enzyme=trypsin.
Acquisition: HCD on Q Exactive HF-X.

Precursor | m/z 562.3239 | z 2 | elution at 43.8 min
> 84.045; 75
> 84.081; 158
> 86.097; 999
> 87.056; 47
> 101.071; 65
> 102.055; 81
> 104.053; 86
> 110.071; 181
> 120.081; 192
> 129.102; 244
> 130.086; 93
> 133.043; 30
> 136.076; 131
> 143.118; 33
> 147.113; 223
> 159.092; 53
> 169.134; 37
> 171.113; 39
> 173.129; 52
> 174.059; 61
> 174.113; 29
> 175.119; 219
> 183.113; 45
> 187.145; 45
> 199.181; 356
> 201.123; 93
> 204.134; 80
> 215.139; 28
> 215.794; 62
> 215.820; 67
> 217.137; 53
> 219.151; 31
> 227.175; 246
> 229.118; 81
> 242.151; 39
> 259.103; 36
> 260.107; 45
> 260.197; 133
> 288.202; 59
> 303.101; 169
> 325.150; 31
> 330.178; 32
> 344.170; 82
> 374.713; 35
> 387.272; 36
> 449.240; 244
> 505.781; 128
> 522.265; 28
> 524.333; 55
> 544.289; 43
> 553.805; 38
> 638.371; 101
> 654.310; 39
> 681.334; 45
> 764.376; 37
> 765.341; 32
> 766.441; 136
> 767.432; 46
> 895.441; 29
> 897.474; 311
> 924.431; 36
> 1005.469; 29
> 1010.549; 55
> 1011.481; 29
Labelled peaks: {"y1 +R": 175.119, "y2 +L": 288.202, "y3 +V": 387.272, "y4 +H": 524.333, "y5 +N": 638.371, "y6 +Q": 766.441, "y7 +M": 897.474, "y7^2": 449.240, "y8 +L": 1010.549, "y8^2": 505.781, "b2 +IL": 227.175, "a2": 199.181, "prec-NH3^2": 553.805, "internal MQ": 260.107, "immonium Q-NH3": 84.045, "immonium L/I": 86.097, "immonium N": 87.056, "immonium Q": 101.071, "immonium M": 104.053, "immonium H": 110.071}
Plausible peptides:
1. ILMQNHVLR (firm)
Modifications: none | Formula: C49H86N16O12S | Monoisotopic mass: 1122.6332 Da | Bond coverage: 8 of 8 | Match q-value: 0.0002 | Precursor neutral mass: 1122.633 Da | Stretches of unproven order: none